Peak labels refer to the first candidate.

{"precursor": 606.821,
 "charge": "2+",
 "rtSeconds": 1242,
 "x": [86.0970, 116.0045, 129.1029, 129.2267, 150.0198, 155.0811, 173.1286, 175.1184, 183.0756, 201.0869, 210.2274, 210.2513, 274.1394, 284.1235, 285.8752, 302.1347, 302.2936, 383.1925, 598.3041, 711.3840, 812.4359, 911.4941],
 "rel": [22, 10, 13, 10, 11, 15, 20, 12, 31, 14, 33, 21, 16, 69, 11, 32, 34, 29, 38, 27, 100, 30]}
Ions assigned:
immonium L/I: 86.0970
y1: 175.1184
b2-H2O: 183.0756
b2: 201.0869
a3: 274.1394
b3-H2O: 284.1235
b3: 302.1347
b4-H2O: 383.1925
y5: 598.3041
y6: 711.3840
y7: 812.4359
y8: 911.4941
Possible peptides:
- [+42.0106]-SATVTLTQGHR (very high)
Matched intensity: 70%
Bonds covered: 6 of 10
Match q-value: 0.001
Neutral mass: 1211.627 Da
Order taken from the database: S1-A2, T7-H10

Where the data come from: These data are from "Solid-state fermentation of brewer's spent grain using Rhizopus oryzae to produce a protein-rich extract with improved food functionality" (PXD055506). Species in the dataset: Hordeum vulgare and Rhizopus arrhizus. Brewer's spent grain, a brewing side stream, was fermented in solid state with the edible fungus Rhizopus oryzae to make a protein-rich extract for food use. Proteomics characterised the protein composition of raw and fermented spent grain and of protein extracts made from fermented and non-fermented grain, including different fermentation times. Sample conditions: treatment: solid-state fermentation with Rhizopus oryzae; material: brewer's spent grain. Digestion was done with trypsin. Fragmentation by HCD; spectra measured on Q Exactive HF.